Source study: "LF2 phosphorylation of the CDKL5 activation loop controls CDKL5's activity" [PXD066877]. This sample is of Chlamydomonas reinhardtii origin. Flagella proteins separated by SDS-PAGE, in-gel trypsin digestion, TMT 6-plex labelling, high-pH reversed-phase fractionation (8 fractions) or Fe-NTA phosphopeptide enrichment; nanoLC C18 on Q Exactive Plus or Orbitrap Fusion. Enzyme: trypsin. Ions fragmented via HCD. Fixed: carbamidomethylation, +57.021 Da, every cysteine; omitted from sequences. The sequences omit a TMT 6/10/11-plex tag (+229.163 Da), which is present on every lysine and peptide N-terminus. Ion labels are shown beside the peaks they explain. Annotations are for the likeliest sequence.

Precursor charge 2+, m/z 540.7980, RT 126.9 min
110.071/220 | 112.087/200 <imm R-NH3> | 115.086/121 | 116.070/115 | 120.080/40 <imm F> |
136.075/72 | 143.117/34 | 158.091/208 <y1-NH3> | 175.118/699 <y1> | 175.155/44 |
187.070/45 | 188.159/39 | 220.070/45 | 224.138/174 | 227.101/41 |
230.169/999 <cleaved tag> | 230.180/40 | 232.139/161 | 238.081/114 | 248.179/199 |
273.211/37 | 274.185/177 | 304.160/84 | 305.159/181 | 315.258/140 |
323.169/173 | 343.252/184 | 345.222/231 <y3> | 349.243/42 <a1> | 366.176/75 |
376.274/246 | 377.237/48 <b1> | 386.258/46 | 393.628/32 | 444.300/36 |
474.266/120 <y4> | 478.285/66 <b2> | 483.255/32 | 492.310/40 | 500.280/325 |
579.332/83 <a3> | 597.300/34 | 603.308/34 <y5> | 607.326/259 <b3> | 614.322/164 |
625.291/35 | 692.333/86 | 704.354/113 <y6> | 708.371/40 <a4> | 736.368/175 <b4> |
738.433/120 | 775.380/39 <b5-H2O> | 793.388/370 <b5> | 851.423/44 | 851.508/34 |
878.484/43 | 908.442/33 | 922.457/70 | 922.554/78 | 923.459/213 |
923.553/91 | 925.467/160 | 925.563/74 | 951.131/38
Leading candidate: FTEEGIR (99%)
Calculated monoisotopic mass: 1079.5814 Da
Explained intensity: 45%
Backbone bonds with an ion: 6 of 6
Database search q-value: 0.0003
From protein: Central pair complex 1 (CPC1, Q6J4H1)
Residues: 175-181
Measured neutral mass: 1079.581 Da